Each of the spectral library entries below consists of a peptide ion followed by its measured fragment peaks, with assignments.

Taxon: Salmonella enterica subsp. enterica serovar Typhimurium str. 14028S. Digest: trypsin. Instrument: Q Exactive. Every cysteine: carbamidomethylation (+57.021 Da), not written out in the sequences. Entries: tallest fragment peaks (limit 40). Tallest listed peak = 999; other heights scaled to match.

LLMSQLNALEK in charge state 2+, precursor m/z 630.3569
{87.101, 36}
{101.072, 47} "Imm-Q"
{104.053, 104} "Imm-M"
{110.072, 61}
{110.244, 32}
{129.103, 65} "y1-H2O"
{136.076, 90}
{147.113, 59} "y1"
{169.134, 34}
{175.119, 39}
{187.143, 42}
{191.085, 38} "MS-CO internal"
{199.181, 606} "a2"
{219.080, 38} "MS internal"
{227.175, 446} "b2"
{228.135, 49} "LN internal"
{265.035, 38}
{276.156, 70} "y2"
{299.172, 67} "LNA internal"
{313.191, 38}
{349.254, 35}
{389.237, 56} "y3"
{389.343, 47}
{399.231, 49} "y7-H2O++"
{443.236, 41} "y8-NH3++"
{460.278, 54} "y4"
{532.274, 42}
{574.317, 122} "y5"
{641.205, 52}
{645.314, 44}
{687.402, 201} "y6"
{704.354, 58}
{758.370, 55}
{759.045, 53}
{798.430, 96} "y7-NH3"
{815.455, 113} "y7"
{884.475, 59} "y8-H2O"
{902.497, 782} "y8"
{1033.538, 999} "y9"
{1146.598, 83} "y10"
Probability correct: 99%

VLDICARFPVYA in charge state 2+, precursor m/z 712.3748
{98.362, 48}
{120.081, 106} "Imm-F"
{129.103, 151}
{136.076, 596} "Imm-Y"
{143.118, 88}
{159.076, 89}
{185.165, 551} "a2"
{187.144, 73}
{213.160, 190} "b2"
{229.119, 103} "LD internal"
{236.655, 106}
{253.118, 331} "y2"
{314.632, 57}
{328.187, 430} "b3"
{359.156, 76}
{731.370, 121}
{799.472, 134}
{823.428, 288}
{828.436, 133} "b7"
{844.468, 127}
{864.479, 133}
{959.481, 272}
{975.509, 308} "b8"
{983.480, 779} "y8"
{1072.572, 138} "b9"
{1096.553, 482} "y9"
{1122.540, 156}
{1124.999, 137}
{1143.629, 568} "a10"
{1171.635, 552} "b10"
{1172.621, 232}
{1211.589, 999} "y10"
{1212.577, 423}
Probability correct: 99%

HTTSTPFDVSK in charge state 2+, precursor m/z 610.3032
{86.097, 73}
{110.072, 491} "Imm-H"
{126.470, 49}
{129.103, 186} "y1-H2O"
{130.086, 60} "y1-NH3"
{140.289, 55}
{147.113, 166} "y1"
{166.098, 56}
{167.055, 56}
{182.431, 49}
{195.088, 125}
{211.121, 70} "a2"
{213.332, 55}
{221.103, 60} "b2-H2O"
{234.145, 180} "y2"
{239.093, 93}
{239.114, 233} "b2"
{299.060, 104}
{333.213, 131} "y3"
{355.069, 500}
{360.157, 137} "PFD internal"
{404.994, 57}
{492.221, 104}
{510.231, 115} "b5-H2O"
{528.236, 82} "b5"
{570.762, 70}
{592.786, 63}
{646.824, 84}
{692.355, 214} "y6"
{869.372, 121} "b8-H2O"
{887.387, 302} "b8"
{981.494, 370} "y9"
{1082.529, 387} "y10"
{1183.561, 174}
{1201.583, 999}
{1219.596, 689} "prec"
{1243.184, 108}
Probability correct: 99%